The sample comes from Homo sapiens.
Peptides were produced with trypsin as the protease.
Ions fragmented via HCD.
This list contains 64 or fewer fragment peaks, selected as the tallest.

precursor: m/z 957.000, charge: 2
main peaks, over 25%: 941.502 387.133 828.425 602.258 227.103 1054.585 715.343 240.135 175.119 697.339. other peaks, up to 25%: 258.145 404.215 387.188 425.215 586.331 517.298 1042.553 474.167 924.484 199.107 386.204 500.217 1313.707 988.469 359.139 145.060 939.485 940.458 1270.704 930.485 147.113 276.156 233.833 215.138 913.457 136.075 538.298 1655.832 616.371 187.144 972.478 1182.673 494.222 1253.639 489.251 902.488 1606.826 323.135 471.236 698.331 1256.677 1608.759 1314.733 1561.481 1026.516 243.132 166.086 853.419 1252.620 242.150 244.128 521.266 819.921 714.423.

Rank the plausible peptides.
(carb)-TLPEC(cam)SKLPNNVLQEK
How sure: high, 90%

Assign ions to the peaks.
* 145.060 = b(1)
* 147.113 = y(1)
* 199.107 = int PE-CO
* 227.103 = int PE
* 240.135 = b(2)-H2O
* 242.150 = int LQ
* 258.145 = b(2)
* 276.156 = y(2)
* 386.204 = y(3)-H2O
* 387.133 = int PEC(cam)
* 387.188 = y(3)-NH3
* 404.215 = y(3)
* 425.215 = int PNNV
* 474.167 = int PEC(cam)S
* 489.251 = int C(cam)SKL
* 500.217 = int LPEC(cam)
* 517.298 = y(4)
* 538.298 = int PNNVL
* 602.258 = int PEC(cam)SK
* 616.371 = y(5)
* 715.343 = int PEC(cam)SKL
* 819.921 = y(14)-NH3(2+)
* 828.425 = y(14)(2+)
* 924.484 = y(8)-NH3
* 941.502 = y(8)
* 972.478 = b(8)
* 1054.585 = y(9)
* 1182.673 = y(10)
* 1655.832 = y(14)

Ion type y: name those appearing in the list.
y1, y2, y3, y4, y5, y8, y9, y10 and y14.